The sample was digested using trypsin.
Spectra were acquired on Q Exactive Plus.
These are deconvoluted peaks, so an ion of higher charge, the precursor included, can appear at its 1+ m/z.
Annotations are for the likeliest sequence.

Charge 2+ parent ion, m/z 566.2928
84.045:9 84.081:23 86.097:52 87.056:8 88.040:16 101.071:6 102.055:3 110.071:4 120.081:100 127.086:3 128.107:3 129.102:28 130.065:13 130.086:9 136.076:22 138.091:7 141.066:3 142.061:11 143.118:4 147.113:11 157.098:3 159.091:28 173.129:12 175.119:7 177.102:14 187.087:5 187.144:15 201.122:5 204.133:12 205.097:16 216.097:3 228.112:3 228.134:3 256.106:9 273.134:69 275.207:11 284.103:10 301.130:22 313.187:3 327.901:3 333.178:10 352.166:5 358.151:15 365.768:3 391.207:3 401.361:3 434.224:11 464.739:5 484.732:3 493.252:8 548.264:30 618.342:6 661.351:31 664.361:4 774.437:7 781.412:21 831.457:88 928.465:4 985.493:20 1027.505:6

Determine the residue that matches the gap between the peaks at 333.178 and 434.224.
Spacing 101.046 -> threonine (T), residue mass 101.048.

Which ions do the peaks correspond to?
mz,ion
147.11,y1
204.13,y2
333.18,y3
434.22,y4
548.26,y5
661.35,y6
774.44,y7
831.46,y8
301.13,b2
358.15,b3
129.10,y1-H2O
130.09,y1-NH3
284.10,b2-NH3
87.06,a1
273.13,a2
216.10,internal NT
228.13,internal IN
84.05,imm(E-H2O)
84.08,imm(K-NH3)
86.10,imm(L/I)
102.06,imm(E)
159.09,imm(W)

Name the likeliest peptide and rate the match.
NWGIINTEGK - 0.99

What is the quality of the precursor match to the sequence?
Calculated m/z 566.2933 implies an error of -0.9 ppm.

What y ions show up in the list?
y1, y2, y3, y4, y5, y6, y7 and y8.

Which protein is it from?
WG containing repeat-containing protein (SAMN05444388_101841, A0A1M5HFM2), residues 165 to 174.